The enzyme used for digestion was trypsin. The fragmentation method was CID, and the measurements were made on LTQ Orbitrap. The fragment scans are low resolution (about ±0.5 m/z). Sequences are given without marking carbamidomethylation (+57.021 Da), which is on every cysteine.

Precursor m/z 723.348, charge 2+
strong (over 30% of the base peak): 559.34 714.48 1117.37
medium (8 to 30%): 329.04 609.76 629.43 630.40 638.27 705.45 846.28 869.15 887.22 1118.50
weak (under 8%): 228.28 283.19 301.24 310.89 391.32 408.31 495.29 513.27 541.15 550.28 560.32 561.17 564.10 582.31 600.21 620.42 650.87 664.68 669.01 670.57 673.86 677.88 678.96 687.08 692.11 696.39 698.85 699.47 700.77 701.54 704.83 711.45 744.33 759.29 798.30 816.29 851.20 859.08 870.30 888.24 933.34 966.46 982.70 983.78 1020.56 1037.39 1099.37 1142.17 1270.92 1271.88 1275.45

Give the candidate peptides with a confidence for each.
VAGTPSSSEAPASER
Match probability: 99%

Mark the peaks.
a4: 301.24
b4: 329.04
y11-H2O^2: 550.28
y5 or y11^2: 559.34
b7-H2O: 582.31
b7: 600.21
y12^2: 609.76
y13-H2O^2: 629.43
y6: 630.40
y13^2: 638.27
y14^2: 673.86
parent-H2O^2: 714.48
y7: 759.29
b9-H2O: 798.30
b9: 816.29
y8: 846.28
b10-H2O: 869.15
b10-H2O iso1: 870.30
b10: 887.22
b10 iso1: 888.24
y9: 933.34
y10: 1020.56
y11-H2O: 1099.37
y11: 1117.37
y11 iso1: 1118.50
y13: 1275.45

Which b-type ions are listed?
b4, b7, b9 and b10.

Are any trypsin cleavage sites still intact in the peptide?
None were missed.